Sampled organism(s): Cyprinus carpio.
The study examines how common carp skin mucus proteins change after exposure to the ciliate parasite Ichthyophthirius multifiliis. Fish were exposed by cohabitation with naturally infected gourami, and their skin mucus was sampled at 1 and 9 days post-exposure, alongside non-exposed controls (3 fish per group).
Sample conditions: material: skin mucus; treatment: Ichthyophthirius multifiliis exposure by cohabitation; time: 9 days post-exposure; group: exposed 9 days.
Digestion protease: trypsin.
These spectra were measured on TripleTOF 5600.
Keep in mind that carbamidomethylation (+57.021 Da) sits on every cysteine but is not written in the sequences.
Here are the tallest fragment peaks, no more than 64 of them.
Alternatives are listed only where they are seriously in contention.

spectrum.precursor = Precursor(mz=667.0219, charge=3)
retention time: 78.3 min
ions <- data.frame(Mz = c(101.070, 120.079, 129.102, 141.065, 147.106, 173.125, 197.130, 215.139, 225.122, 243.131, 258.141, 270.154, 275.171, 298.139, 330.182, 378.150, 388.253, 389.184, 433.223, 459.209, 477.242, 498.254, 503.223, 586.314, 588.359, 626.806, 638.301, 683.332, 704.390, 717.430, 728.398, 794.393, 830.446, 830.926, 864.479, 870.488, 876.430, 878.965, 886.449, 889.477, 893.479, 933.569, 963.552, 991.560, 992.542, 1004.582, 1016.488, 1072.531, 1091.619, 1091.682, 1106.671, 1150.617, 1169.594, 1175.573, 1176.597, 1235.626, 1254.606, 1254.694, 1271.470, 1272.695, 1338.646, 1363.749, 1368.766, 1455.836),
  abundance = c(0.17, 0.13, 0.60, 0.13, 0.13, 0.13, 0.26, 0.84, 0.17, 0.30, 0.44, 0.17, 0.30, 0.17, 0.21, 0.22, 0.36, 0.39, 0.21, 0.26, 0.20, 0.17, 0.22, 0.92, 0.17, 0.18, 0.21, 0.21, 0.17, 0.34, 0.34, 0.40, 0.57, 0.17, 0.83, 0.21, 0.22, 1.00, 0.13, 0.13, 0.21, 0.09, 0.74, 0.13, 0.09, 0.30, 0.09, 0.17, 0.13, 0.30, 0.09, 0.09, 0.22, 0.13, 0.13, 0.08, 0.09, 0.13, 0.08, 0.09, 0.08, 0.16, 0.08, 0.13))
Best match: ELPGFSNYKVFETVLQK
Estimated confidence: 99%
Chemical formula: C94H143N21O27 | Theoretical neutral mass: 1998.0462 Da | Precursor error: -1.2 ppm | Intensity explained: 53% | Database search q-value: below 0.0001 | Order not shown by the fragments: E1-L2, G4-F5, Y8-K9, F11-V14, Q16-K17
What each peak is: 878.965 is y15(2+) | 586.314 is y15(3+) | 215.139 is a2 | 864.479 is y7 | 963.552 is y8 | 129.102 is y1-H2O | 830.446 is y14(2+) | 258.141 is y2-NH3 | 389.184 is internal-PGFS | 388.253 is y3 | 728.398 is y12(2+) | 275.171 is y2 | 243.131 is b2 | 503.223 is internal-PGFSN | 101.070 is Imm-Q | 225.122 is b2-H2O | 120.079 is Imm-F | 1254.694 is y10 | 1368.766 is y11